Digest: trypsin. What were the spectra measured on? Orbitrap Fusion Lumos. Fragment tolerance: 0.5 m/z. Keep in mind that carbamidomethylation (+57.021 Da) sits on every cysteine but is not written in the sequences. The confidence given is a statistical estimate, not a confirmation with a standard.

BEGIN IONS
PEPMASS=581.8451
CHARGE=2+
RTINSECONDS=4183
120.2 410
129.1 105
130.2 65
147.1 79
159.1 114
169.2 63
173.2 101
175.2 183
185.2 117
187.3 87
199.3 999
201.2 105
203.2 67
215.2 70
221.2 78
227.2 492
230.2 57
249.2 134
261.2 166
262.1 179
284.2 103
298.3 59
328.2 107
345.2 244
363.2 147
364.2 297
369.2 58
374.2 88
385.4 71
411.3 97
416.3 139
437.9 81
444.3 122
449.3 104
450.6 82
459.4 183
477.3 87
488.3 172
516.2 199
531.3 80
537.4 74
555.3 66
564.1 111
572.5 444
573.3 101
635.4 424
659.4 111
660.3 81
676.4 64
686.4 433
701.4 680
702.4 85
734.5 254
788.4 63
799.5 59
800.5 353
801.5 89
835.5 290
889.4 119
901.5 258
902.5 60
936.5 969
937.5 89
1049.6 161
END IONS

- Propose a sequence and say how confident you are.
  {"ILTTVFNINK": "secure"}

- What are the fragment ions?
  120.2 is imm. F; 129.1 is y1-H2O+; 147.1 is y1+; 199.3 is a2+; 227.2 is b2+; 261.2 is y2+; 328.2 is b3+; 374.2 is y3+; 411.3 is b4-H2O+; 488.3 is y4+; 572.5 is precursor-H2O++; 635.4 is y5+; 734.5 is y6+; 835.5 is y7+; 902.5 is b8+; 936.5 is y8+; 937.5 is y8+ iso1; 1049.6 is y9+

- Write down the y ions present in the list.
  y1, y2, y3, y4, y5, y6, y7, y8 and y9.

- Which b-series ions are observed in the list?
  b2, b3 and b8.